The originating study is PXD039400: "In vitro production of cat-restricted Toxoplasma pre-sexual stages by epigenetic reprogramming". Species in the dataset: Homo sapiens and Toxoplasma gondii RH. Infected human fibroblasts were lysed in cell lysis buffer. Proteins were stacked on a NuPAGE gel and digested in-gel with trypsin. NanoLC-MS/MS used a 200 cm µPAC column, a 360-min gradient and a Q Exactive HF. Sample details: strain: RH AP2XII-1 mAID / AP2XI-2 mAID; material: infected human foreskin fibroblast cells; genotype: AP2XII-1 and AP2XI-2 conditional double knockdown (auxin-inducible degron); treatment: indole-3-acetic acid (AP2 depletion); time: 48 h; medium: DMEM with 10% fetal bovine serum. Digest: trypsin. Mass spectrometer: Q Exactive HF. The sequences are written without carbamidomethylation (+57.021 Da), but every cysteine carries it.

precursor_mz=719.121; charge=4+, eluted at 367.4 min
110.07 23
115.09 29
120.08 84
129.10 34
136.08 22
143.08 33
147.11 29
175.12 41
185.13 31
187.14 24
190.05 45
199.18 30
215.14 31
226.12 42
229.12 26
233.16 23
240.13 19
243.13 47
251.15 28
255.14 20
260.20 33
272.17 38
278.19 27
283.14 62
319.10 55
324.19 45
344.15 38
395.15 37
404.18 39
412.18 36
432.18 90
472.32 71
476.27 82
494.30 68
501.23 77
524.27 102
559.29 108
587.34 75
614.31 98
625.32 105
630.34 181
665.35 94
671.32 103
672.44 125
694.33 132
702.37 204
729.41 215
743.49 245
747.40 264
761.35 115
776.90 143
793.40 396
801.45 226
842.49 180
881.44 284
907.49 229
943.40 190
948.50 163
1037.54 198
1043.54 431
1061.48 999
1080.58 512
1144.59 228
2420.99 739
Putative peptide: AAAESALFTGPQLEETLTHLVAM(+15.99)GFPR
Probability correct: 0.90
Also possible: none
Chemical formula: C128H201N33O40S | Theoretical neutral mass: 2872.4429 Da | Bond coverage: 10 of 26 | Source protein: UV excision repair protein RAD23 (BN1205_050540, A0A0F7UT30) | Protein positions: 161-187 | Protein's organism: Toxoplasma gondii | Stretches of unproven order: A3-A6, F8-L17, H19-L20, A22-M23, G24-F25
Identified fragments:
175.12 → y1
272.17 → y2
476.27 → y4
694.33 → y6
793.40 → y7
1043.54 → y9
1144.59 → y10
143.08 → b2
501.23 → b6
614.31 → b7
255.14 → y2-NH3
559.29 → y5-CH4SO
630.34 → y6-CH4SO
729.41 → y7-CH4SO
842.49 → y8-CH4SO
412.18 → b5-H2O
115.09 → a2
283.14 → int GPQ
110.07 → Imm-H
120.08 → Imm-F